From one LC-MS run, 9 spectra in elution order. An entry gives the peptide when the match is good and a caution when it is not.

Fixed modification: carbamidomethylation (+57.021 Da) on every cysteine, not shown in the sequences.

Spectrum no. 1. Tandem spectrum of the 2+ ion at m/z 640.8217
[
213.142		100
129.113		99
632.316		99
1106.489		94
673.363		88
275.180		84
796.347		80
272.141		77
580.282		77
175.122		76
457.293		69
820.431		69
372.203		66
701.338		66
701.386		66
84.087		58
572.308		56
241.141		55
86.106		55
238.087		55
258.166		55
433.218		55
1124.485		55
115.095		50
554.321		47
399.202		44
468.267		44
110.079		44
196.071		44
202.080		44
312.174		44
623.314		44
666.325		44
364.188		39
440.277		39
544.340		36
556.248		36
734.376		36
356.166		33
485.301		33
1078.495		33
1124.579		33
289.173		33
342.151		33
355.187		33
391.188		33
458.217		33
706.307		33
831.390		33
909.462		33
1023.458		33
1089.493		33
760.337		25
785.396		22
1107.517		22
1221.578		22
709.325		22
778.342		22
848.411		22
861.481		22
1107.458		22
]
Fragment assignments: 129.113 (a1) | 175.122 (y1) | 372.203 (b3) | 433.218 (y4) | 572.308 (b5) | 580.282 (y5) | 632.316 (prec-NH3++) | 709.325 (y6) | 778.342 (y7-H2O) | 796.347 (y7) | 820.431 (a7) | 831.390 (b7-NH3) | 848.411 (b7) | 1089.493 (b10-NH3) | 1107.517 (y10-NH3)
First choice: RTNLSEFGSNR
Conf.: 99%
Elemental formula: C52H85N19O19
Error: +1.5 ppm
Protein's organism: Helicobacter pylori

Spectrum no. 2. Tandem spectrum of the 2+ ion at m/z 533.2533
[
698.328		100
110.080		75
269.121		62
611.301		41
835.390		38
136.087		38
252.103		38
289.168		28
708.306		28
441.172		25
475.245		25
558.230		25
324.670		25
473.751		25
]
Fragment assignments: 611.301 (y5) | 698.328 (y6) | 835.390 (y7)
First choice: VMHSAMSFR
Conf.: 90%
Elemental formula: C45H72N14O12S2
Error: +2.3 ppm

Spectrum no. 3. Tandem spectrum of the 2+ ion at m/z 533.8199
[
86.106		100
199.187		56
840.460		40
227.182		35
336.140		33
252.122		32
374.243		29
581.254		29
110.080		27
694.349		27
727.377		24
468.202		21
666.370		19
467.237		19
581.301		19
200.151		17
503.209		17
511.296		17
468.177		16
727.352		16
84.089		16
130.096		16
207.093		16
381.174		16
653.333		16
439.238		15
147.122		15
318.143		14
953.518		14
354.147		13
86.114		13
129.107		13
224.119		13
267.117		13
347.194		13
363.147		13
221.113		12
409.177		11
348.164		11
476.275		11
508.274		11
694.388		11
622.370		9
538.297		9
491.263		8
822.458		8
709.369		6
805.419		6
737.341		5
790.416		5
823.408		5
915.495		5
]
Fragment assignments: 347.194 (b6++) | 374.243 (y3) | 511.296 (y4) | 709.369 (y6-H2O) | 727.377 (y6) | 790.416 (b7-NH3) | 822.458 (y7-H2O) | 840.460 (y7)
First choice: ILLSEHNIK
Conf.: 90%
Elemental formula: C48H83N13O14
Error: +6.6 ppm
Protein's organism: Helicobacter pylori

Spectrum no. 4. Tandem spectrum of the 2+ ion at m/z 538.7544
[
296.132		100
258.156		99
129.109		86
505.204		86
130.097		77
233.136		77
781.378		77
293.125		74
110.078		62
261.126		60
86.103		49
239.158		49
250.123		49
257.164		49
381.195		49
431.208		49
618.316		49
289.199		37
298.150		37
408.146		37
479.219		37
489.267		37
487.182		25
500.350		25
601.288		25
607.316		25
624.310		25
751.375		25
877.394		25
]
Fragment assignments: 431.208 (y7-NH3++) | 489.267 (y4) | 601.288 (y5-NH3) | 618.316 (y5) | 781.378 (y6)
First choice: [Gln->pyro-Glu]-QSPYEDVQK
Conf.: 90%
Elemental formula: C47H69N11O18
Error: +11.2 ppm

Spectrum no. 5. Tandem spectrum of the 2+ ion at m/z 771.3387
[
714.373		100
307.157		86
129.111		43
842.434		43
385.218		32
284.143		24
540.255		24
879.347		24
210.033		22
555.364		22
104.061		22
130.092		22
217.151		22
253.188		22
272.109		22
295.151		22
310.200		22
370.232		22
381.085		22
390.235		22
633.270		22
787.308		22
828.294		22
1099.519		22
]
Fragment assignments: 385.218 (b3) | 714.373 (b6) | 828.294 (y7) | 842.434 (b8)
First choice: LRDLTDAGMM[Oxidation]DCK
Conf.: 70%
Close rivals: LRDLTDAGM[Oxidation]MDCK (15%)
Protein's organism: Helicobacter pylori

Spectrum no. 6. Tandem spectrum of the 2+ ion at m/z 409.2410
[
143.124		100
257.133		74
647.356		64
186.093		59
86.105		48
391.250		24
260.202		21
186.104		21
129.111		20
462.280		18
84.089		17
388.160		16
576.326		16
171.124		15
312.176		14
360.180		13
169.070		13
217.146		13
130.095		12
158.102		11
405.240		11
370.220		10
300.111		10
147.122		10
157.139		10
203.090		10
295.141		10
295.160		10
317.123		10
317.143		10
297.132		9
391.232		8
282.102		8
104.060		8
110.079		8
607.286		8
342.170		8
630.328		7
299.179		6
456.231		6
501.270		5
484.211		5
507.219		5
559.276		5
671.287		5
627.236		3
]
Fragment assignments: 391.232 (y3) | 462.280 (y4) | 576.326 (y5) | 630.328 (y6-NH3) | 647.356 (y6)
First choice: GIANAMLK
Conf.: 90%
Elemental formula: C35H64N10O10S
Error: +17.9 ppm
Protein's organism: Helicobacter pylori

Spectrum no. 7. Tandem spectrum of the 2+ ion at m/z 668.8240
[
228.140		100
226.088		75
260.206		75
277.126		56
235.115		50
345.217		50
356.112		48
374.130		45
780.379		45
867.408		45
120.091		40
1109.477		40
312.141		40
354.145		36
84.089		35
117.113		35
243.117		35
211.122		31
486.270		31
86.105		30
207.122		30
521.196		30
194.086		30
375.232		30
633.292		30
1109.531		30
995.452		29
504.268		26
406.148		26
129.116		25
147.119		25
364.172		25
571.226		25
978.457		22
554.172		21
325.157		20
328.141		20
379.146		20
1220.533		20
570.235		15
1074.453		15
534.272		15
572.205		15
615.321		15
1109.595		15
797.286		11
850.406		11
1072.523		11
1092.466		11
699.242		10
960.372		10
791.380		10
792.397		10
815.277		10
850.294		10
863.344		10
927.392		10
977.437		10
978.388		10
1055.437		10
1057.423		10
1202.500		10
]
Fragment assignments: 504.268 (y4) | 780.379 (y6) | 867.408 (y7) | 978.457 (y8-NH3) | 995.452 (y8) | 1092.466 (y9-NH3) | 1109.531 (y9) | 1220.533 (y10-NH3)
First choice: VQNQSFEEDLK
Conf.: 90%
Elemental formula: C57H89N15O22
Error: +2.1 ppm

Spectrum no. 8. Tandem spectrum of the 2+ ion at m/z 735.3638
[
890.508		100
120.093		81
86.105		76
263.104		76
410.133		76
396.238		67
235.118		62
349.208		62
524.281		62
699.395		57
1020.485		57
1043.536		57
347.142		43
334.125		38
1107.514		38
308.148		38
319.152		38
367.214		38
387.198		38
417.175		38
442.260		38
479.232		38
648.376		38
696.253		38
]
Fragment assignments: 263.104 (b2) | 349.208 (y3) | 410.133 (b3) | 890.508 (y8)
First choice: FDM[Oxidation]VANQVSLTTK
Conf.: 90%
Elemental formula: C63H104N16O22S
Error: -6.9 ppm

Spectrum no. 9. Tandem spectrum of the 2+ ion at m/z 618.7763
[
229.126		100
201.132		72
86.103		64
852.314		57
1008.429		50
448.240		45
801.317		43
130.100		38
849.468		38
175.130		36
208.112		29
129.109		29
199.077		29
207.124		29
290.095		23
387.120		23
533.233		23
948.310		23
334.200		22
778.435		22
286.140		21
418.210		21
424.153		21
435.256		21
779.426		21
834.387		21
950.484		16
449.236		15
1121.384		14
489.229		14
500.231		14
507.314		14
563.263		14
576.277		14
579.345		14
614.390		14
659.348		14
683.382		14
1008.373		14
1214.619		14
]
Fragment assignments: 286.140 (b3) | 448.240 (y3) | 563.263 (y4) | 1008.429 (y8)
First choice: DLGVCEDCLR
Conf.: 90%
Elemental formula: C48H81N15O19S2
Error: +8.6 ppm

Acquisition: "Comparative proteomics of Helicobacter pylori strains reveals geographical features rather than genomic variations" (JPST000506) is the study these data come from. Experimental condition: organism: Helicobacter pylori. The proteins underwent trypsin digestion.